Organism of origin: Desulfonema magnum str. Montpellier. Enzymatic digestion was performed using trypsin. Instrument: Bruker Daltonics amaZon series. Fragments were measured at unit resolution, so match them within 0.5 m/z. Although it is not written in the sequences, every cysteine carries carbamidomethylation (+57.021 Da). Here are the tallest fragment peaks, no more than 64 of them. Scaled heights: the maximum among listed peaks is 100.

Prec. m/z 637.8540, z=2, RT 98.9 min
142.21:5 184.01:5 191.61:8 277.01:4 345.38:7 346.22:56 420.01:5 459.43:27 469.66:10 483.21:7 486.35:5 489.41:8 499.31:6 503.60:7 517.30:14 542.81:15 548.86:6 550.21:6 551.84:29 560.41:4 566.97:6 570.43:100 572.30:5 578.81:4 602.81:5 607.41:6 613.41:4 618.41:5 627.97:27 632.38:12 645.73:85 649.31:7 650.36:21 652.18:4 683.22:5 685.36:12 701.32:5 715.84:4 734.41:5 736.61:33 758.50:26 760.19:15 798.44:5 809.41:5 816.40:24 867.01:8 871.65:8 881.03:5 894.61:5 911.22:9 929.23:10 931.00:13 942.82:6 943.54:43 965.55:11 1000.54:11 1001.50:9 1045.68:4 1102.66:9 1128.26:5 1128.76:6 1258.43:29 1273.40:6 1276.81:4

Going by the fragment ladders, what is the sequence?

For the precursor at m/z 637.8540 in charge state 2+, the neutral mass is 1273.693 Da.

Reading from the C-terminal end, the y series starts at water plus a proton (19.018):
y ion 346.22: +327.20 = a stretch of undetermined residues
y ion 459.43: +113.21 = L/I
y ion 572.30: +112.87 = L/I
y ion 758.50: +186.20 = a gap that fits W, or A + D, or E + G, or S + V (order open)
y ion 871.65: +113.15 = L/I
y ion 1102.66: +231.01 = a gap that fits A + C(+57.02) (order open)
Going from the last y ion to the whole peptide (MH+): 172.04 = a gap that fits A + T, or D + G (order open)

b series, read from the N-terminus, starting from a proton (1.007):
b ion 517.30: +516.29 = a stretch of undetermined residues
b ion 632.38: +115.08 = D
b ion 816.40: +184.02 = a gap that fits A + L/I, or P + S (order open)
b ion 1000.54: +184.14 = a gap that fits A + L/I, or P + S (order open)
b ion 1128.76: +128.22 = K/Q
How far from the last b ion to MH+ minus water? 127.93 = K/Q

Joining the ladders at b 632.38 and y 572.30: 71.03 = A
Joining the ladders at b 1000.54 and y 346.22: 71.05 = A

Putting the steps together: (172.04 Da)(231.01 Da)LDALLA(K/Q)(K/Q). This is not a full sequence. Read L as L or I.

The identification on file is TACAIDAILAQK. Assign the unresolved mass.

- TA: calculated 172.085, observed 172.04
- C[+57.0215]A: calculated 231.068, observed 231.01
Total: 1273.670 Da calculated, 1273.693 Da from the precursor.

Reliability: confident, 99%
Assignments:
mz,ion
346.22,y3
459.43,y4
489.41,a5
499.31,b5-H2O
517.30,b5
542.81,y10-H2O++
551.84,y10++
572.30,y5
632.38,b6
685.36,b7-H2O
758.50,y7
798.44,b8-H2O
816.40,b8
871.65,y8
1000.54,b10
1102.66,y10
1128.76,b11